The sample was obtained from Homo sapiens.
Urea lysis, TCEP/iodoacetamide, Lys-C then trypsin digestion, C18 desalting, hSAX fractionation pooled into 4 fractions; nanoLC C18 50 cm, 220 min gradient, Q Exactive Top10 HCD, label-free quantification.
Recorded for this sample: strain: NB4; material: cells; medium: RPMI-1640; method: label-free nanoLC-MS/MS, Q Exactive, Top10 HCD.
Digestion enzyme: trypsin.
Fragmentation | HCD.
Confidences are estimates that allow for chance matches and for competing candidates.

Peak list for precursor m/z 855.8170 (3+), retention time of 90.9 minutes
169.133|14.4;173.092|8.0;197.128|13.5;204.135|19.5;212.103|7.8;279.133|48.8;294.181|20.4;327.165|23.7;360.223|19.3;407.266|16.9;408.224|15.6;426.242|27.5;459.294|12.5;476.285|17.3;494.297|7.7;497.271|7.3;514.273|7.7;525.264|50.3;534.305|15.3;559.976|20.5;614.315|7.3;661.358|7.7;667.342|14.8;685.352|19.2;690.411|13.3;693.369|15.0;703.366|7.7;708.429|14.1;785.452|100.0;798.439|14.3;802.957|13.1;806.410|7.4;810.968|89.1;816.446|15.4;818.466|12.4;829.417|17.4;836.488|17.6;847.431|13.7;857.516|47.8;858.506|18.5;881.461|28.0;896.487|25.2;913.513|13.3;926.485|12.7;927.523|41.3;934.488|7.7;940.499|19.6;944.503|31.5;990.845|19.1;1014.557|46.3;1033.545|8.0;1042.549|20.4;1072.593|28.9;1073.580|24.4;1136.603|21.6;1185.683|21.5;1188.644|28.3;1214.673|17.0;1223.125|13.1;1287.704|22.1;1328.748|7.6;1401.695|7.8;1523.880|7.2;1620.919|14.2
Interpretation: TAATVTSALQPPVLSLTQPTQVGVGK isolated at M+1
Assignment confidence: probable
Alternatives: -
Modified residues: none
Formula: C113H194N30O37
Bonds covered: 13 of 25
Source protein: Transcription initiation factor TFIID subunit 4 (TAF4, O00268)
Location: 709-734
Precursor neutral mass: 2564.429 Da (M+1 peak)
Order taken from the database: T1-A2, A3-A8, P12-L14, S15-L16, P19-T20, G23-V24, G25-K26
Ion assignments: 169.133 (int PV-CO); 173.092 (b2); 197.128 (int PV); 204.135 (y2); 294.181 (y6^2); 327.165 (b4-H2O); 360.223 (y4); 407.266 (int PPVL); 459.294 (y5); 494.297 (int PPVLS); 614.315 (b7-H2O); 685.352 (b8-H2O); 703.366 (b8); 785.452 (y8); 798.439 (b9-H2O); 810.968 (y16^2); 816.446 (b9); 896.487 (y9-NH3); 913.513 (y9); 926.485 (b10-H2O); 944.503 (b10); 1014.557 (y10); 1214.673 (y12); 1523.880 (y15); 1620.919 (y16)